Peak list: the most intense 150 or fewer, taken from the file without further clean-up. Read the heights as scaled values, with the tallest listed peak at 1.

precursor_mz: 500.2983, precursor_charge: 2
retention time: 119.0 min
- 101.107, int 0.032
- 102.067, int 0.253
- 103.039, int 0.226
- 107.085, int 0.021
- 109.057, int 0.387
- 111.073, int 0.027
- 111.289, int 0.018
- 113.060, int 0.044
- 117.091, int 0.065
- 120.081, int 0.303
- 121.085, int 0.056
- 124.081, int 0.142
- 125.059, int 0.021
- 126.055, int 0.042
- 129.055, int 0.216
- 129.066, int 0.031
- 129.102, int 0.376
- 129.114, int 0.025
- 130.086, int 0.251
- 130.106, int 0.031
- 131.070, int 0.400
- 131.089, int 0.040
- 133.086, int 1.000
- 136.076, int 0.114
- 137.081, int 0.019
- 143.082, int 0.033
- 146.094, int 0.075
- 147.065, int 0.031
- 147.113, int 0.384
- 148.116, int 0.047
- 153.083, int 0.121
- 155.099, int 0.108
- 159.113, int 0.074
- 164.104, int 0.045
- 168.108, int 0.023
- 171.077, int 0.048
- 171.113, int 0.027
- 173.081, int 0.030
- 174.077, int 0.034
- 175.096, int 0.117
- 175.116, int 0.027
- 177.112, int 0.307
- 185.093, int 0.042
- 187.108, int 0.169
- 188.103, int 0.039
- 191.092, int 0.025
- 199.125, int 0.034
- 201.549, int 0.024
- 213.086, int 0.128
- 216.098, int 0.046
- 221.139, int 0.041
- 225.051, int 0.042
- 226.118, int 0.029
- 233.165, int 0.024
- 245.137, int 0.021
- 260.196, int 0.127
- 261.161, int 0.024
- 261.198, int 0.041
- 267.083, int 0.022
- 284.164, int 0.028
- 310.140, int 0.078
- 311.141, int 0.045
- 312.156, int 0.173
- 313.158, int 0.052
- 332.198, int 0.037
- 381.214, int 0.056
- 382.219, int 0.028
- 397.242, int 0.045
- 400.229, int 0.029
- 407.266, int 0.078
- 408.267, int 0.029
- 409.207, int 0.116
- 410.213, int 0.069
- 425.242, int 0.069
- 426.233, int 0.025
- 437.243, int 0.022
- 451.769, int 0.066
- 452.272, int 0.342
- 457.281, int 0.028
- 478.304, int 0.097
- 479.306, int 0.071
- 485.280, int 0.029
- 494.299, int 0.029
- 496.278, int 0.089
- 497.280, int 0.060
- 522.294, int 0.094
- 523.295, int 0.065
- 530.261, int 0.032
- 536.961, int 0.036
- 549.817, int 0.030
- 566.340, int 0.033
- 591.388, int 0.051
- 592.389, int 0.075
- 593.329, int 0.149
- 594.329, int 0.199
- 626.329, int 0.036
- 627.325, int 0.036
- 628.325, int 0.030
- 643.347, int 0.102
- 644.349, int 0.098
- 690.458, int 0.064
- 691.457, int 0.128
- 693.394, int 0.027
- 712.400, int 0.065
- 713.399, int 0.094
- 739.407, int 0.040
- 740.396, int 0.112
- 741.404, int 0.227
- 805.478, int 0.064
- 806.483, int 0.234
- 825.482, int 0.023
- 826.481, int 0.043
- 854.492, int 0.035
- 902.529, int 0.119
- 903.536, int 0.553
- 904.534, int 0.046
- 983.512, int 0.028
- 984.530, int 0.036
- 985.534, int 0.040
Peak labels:
mz,ion
147.113,y_1+
129.102,y_1-H2O+
120.081,F immonium
130.086,y_1-NH3+
312.156,internal PDV
593.329,b_6+
260.196,y_2+
902.529,y_8+
409.207,b_4+
740.396,b_7+
643.347,internal PDVIAF
478.304,y_4+
522.294,b_5+
496.278,internal PDVIA
310.140,b_3+
407.266,y_3+
425.242,internal PDVI
410.213,b_4+ isotope
451.769,y_8++
712.400,a_7+
523.295,b_5+ isotope
805.478,y_7+
690.458,y_6+
497.280,internal PDVIA isotope
381.214,a_4+
121.085,F immonium isotope
313.158,internal PDV isotope
591.388,y_5+
148.116,y_1+ isotope
261.198,y_2+ isotope
131.089,y_1-NH3+ isotope
332.198,internal IAF
101.107,K immonium
130.106,y_1-H2O+ isotope
494.299,a_5+
408.267,y_3+ isotope
382.219,a_4+ isotope
Putative peptide: PPDVIAFLK
Certainty: confident
Chemical formula: C49H78N10O12; Monoisotopic mass: 998.5801 Da; Bonds covered: 8 of 8; Organism: Saccharomyces cerevisiae; Neutral mass: 998.582 Da; Cleavage: one end was not made by the enzyme; Order not shown by the fragments: none

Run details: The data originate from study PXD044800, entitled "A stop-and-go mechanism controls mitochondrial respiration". Sample from Saccharomyces cerevisiae. Sample details: material: mitochondria. Protease used: trypsin. Instrument used: Orbitrap Exploris 480.